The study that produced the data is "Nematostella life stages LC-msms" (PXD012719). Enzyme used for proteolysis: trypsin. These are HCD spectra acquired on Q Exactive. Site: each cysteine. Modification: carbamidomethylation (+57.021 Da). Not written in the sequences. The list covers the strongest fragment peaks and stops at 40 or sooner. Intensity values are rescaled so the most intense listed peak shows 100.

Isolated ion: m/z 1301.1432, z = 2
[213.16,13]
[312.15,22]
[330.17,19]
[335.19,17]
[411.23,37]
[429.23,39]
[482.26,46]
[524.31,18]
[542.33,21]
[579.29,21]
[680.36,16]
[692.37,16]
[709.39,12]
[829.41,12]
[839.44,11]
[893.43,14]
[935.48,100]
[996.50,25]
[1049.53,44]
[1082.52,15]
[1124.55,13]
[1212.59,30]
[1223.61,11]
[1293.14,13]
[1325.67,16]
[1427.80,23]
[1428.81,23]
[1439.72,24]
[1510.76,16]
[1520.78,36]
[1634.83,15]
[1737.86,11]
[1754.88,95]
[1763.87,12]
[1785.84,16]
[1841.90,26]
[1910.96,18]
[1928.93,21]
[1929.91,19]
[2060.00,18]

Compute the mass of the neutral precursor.
The calculation (m/z − 1.00728) × 2 returns 2600.272 Da.

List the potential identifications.
VIDTIMSSPFANLYNPENIFTSK
Confidence in the match: 0.99
Not ruled out: none

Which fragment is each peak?
- 335.19: y3 +TSK
- 482.26: y4 +F
- 709.39: y6 +NI
- 935.48: y8 +PE
- 1049.53: y9 +N
- 1212.59: y10 +Y
- 1325.67: y11 +L
- 1439.72: y12 +N
- 1510.76: y13 +A
- 829.41: y14++ +F
- 1754.88: y15 +P
- 1841.90: y16 +S
- 1928.93: y17 +S
- 2060.00: y18 +M
- 213.16: b2 +VI
- 429.23: b4 +DT
- 1763.87: b16
- 1737.86: y15-NH3
- 411.23: b4-H2O
- 524.31: b5-H2O
- 312.15: IDT-H2O internal
- 330.17: IDT internal

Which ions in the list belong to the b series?
b2, b4 and b16.

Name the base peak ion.
m/z 935.48 corresponds to y8, i.e. the last 8 residues (PENIFTSK), charge 1+.

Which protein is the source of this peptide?
Tubulin gamma chain (NEMVEDRAFT_v1g173802, A7SSE3), residues 73 to 95.

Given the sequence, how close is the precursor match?
m/z calculated: 1301.1489. Resulting error: -4.4 ppm.